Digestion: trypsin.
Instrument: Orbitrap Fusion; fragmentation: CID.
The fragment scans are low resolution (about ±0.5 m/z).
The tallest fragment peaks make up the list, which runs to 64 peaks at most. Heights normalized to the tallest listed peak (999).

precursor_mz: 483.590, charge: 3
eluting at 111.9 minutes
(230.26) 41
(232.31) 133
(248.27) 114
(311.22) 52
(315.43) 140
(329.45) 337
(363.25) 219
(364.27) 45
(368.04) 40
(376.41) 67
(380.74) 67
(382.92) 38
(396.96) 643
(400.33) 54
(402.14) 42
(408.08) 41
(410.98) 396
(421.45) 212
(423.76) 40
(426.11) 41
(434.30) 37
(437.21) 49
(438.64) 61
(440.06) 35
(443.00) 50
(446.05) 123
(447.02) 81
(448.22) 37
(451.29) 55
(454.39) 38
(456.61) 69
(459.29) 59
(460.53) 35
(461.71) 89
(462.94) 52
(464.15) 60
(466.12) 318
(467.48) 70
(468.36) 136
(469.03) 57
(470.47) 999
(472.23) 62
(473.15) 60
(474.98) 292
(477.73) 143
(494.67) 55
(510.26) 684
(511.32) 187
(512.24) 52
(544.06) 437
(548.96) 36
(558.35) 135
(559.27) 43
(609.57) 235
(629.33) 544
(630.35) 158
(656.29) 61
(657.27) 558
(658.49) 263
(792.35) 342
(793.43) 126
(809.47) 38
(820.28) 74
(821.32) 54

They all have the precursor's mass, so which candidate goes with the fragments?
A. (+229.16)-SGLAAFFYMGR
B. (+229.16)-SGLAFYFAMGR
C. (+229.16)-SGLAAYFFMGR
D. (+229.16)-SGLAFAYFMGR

Best fit: C
Matched ions (b and y): 7 for A, 5 for B, 11 for C and 5 for D.

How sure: confident, 99%
Assigned peaks: {"470.47": "b7(2+)", "510.26": "y4", "396.96": "b6(2+)", "657.27": "y5", "629.33": "b5", "544.06": "b8(2+)", "410.98": "y6(2+)", "792.35": "b6", "329.45": "y5(2+)", "609.57": "b9(2+)", "363.25": "y3", "511.32": "y4 isotope", "630.35": "b5 isotope", "477.73": "prec-18(3+)", "315.43": "b5(2+)", "558.35": "b4", "232.31": "y2", "793.43": "b6 isotope", "446.05": "y7(2+)", "820.28": "y6", "459.29": "a3", "364.27": "y3 isotope", "559.27": "b4 isotope"}